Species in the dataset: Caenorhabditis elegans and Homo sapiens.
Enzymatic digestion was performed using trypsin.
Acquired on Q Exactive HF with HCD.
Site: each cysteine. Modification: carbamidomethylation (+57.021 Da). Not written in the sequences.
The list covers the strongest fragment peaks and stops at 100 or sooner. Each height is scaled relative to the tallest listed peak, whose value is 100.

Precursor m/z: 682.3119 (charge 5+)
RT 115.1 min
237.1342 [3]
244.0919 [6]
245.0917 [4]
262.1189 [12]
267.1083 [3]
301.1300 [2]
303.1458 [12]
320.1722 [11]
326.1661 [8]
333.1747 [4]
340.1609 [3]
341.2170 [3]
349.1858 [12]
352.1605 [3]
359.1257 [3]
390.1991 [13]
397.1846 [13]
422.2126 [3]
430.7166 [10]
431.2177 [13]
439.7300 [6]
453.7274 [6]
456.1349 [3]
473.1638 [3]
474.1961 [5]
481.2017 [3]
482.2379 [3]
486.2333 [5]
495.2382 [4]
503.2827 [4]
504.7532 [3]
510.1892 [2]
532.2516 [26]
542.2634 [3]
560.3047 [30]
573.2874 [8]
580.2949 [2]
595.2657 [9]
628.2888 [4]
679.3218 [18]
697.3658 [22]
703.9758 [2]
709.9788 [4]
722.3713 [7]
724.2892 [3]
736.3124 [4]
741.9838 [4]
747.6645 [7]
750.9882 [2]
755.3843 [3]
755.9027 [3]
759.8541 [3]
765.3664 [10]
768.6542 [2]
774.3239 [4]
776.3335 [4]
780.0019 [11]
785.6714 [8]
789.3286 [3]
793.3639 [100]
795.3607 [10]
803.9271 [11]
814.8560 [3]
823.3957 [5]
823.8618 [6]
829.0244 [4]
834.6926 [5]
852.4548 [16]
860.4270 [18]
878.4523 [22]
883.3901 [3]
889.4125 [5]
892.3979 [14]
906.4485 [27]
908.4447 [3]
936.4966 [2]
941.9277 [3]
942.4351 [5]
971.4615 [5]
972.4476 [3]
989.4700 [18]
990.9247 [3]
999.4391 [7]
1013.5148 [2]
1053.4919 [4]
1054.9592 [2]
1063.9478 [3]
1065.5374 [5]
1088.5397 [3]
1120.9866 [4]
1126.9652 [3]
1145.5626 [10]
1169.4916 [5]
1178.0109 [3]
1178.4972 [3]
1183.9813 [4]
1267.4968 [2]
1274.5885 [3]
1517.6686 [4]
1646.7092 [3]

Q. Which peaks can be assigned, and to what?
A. 793.3639 -> b6, 560.3047 -> y6, 906.4485 -> b7, 532.2516 -> b4, 878.4523 -> a7, 697.3658 -> y7, 679.3218 -> b5, 989.4700 -> y9, 860.4270 -> y8, 892.3979 -> y16^2+, 390.1991 -> y4, 397.1846 -> b6^2+, 349.1858 -> y7^2+, 262.1189 -> int FN, 303.1458 -> b2-17, 320.1722 -> b2, 430.7166 -> y8^2+, 1145.5626 -> y11, 765.3664 -> a6, 595.2657 -> y16^3+, 785.6714 -> y21^3+, 573.2874 -> y11^2+, 747.6645 -> y20^3+, 999.4391 -> y18^2+, 453.7274 -> b7^2+, 244.0919 -> int NE, 823.8618 -> y15^2+, 942.4351 -> y17^2+ isotope, 834.6926 -> y22^3+, 474.1961 -> int PDFN, 1169.4916 -> y21-17^2+, 971.4615 -> y9-18, 889.4125 -> b7-17, 486.2333 -> y9-18^2+, 503.2827 -> y5, 495.2382 -> y9^2+, 628.2888 -> y17^3+, 776.3335 -> b6-17, 333.1747 -> y3, 1517.6686 -> y14, 1120.9866 -> y20^2+, 473.1638 -> int NNED, 237.1342 -> int VH, 972.4476 -> y9-17, 941.9277 -> y17^2+, 1274.5885 -> y12, 883.3901 -> y16-18^2+, 1646.7092 -> y15, 990.9247 -> y18-17^2+, 1178.0109 -> y21^2+, 352.1605 -> int DVH, 340.1609 -> b5^2+, 481.2017 -> int EDVH, 1088.5397 -> y10, 267.1083 -> int HE, 814.8560 -> y15-18^2+, 1054.9592 -> y19-18^2+, 301.1300 -> int YH

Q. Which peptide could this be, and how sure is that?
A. YRPDFNIFNNEDVHENEEGVEYHGIGGEK
Confidence in the match: high, 99%

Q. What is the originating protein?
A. Importin N-terminal domain-containing protein (imb-3, Q9N5V3, Caenorhabditis elegans), residues 628 to 656.

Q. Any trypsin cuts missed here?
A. The peptide contains none.

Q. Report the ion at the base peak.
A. Peak at m/z 793.3639, assigned b6: the first 6 residues (YRPDFN), charge 1+.

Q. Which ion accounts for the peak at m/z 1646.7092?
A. What appears at m/z 1646.7092 is y15, namely the last 15 residues (ENEEGVEYHGIGGEK), charge 1+.